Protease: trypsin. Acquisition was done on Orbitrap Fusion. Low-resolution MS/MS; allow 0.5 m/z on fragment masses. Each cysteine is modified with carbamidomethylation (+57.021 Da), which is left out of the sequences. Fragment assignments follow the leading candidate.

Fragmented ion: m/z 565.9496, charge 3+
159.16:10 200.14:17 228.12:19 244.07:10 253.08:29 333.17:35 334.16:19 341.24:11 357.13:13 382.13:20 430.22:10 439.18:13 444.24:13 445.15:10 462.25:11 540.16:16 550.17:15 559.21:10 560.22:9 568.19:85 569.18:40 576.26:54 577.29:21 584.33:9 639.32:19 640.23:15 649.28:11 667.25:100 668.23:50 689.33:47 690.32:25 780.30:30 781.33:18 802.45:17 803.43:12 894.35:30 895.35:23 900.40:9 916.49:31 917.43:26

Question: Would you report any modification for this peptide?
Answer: No modifications to list.

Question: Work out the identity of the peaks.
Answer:
- y2, 333.17
- y3, 462.25
- y4, 576.26
- y5, 689.33
- y6, 802.45
- y7, 916.49
- b2, 253.08
- b3, 382.13
- b4, 439.18
- b5, 568.19
- b6, 667.25
- b7, 780.30
- b8, 894.35
- y3-H2O, 444.24
- y4-NH3, 559.21
- b5-H2O, 550.17
- b6-H2O, 649.28
- a5, 540.16
- Imm-W, 159.16
- b5 iso1, 569.18
- y4 iso1, 577.29
- b6 iso1, 668.23
- y5 iso1, 690.32
- b7 iso1, 781.33

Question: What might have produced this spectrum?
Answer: {"DHEGEVINIINEWK": "very high"}